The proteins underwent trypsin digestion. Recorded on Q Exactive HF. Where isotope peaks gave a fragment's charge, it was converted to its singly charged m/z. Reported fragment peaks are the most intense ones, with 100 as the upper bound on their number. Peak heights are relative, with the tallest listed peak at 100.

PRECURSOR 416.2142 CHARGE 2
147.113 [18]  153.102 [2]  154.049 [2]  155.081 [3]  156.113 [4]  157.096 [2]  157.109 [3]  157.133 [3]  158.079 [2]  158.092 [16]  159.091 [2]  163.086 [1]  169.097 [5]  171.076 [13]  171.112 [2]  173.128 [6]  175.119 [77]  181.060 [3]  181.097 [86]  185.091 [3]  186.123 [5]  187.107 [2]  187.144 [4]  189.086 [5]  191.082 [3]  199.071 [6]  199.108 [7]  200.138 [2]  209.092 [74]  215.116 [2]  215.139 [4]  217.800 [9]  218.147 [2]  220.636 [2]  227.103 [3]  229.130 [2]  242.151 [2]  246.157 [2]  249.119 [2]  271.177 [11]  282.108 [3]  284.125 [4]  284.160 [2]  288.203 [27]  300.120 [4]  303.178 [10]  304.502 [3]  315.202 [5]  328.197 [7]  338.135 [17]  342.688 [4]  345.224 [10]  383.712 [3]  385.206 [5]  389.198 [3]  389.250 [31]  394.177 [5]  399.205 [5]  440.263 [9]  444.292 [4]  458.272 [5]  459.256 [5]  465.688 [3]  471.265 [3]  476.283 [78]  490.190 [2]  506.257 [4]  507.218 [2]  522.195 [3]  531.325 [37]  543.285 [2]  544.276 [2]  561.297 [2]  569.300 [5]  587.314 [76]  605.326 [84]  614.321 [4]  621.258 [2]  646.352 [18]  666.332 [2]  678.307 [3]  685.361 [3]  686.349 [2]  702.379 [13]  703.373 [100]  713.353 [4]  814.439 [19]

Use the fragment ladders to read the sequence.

Since the precursor at m/z 416.2142 has charge 2+, its neutral mass is 830.414 Da.

From the C-terminus, the y series, with water plus one proton (19.018) as its origin:
y1 175.119: +156.101 = R
y2 288.203: +113.084 = L/I
y3 389.250: +101.047 = T
y4 476.283: +87.033 = S
y5 605.326: +129.043 = E
y6 702.379: +97.053 = P
Whole peptide (MH+) minus the last y ion: 129.04 = E

The sequence assigned to this spectrum is EPESTLR, and its computed mass is 830.413 Da. Telling L from I takes more than these masses.

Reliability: secure
Ion assignments: 157.109 is y1-18, 158.092 is y1-17, 171.076 is int. ST-18, 175.119 is y1, 187.144 is int. TL-28, 189.086 is int. ST, 199.108 is a2, 209.092 is b2-18, 215.139 is int. TL, 227.103 is b2, 271.177 is y2-17, 288.203 is y2, 338.135 is b3-18, 342.688 is y6-18^2+, 389.250 is y3, 458.272 is y4-18, 459.256 is y4-17, 476.283 is y4, 587.314 is y5-18, 605.326 is y5, 702.379 is y6